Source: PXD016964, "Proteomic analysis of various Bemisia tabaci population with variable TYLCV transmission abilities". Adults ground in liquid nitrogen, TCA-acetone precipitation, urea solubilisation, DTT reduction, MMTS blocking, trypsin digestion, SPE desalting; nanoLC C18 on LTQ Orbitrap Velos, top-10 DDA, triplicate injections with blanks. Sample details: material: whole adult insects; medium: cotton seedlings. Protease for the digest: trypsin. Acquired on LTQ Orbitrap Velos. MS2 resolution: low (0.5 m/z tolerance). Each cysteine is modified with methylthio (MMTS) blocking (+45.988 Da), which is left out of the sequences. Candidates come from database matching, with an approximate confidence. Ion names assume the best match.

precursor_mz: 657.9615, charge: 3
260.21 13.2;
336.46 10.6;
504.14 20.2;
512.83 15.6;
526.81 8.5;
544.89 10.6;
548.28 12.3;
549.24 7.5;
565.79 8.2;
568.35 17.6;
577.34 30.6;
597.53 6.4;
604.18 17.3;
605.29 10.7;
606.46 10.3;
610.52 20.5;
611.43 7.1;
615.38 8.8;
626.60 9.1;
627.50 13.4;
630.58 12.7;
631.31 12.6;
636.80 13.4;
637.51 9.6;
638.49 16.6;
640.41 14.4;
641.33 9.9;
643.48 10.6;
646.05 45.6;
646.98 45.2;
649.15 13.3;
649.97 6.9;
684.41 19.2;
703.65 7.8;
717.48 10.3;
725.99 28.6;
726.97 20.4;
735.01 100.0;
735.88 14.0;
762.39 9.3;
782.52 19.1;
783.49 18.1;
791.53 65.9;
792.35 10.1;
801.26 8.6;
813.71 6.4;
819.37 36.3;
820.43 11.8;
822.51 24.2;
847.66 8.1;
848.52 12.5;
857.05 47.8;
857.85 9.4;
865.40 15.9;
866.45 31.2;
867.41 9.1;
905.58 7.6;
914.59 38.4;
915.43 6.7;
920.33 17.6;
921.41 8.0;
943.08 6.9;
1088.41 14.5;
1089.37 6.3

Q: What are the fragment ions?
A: b3 (260.21); b5 (504.14); b9^2 (526.81); y5 (548.28); b10-18^2 (568.35); b10^2 (577.34); y12^2 (684.41); b13-18^2 (703.65); y13^2 (735.01); y7 (762.39); y14^2 (791.53); y8 (819.37); y8 iso1 (820.43); y15^2 (857.05); y16-18^2 (905.58); y16^2 (914.59); y9 (920.33); y9 iso1 (921.41); y17^2 (943.08)

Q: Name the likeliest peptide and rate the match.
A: SGDMLTM[Oxidation]HYTGTLQDGTK (almost certain)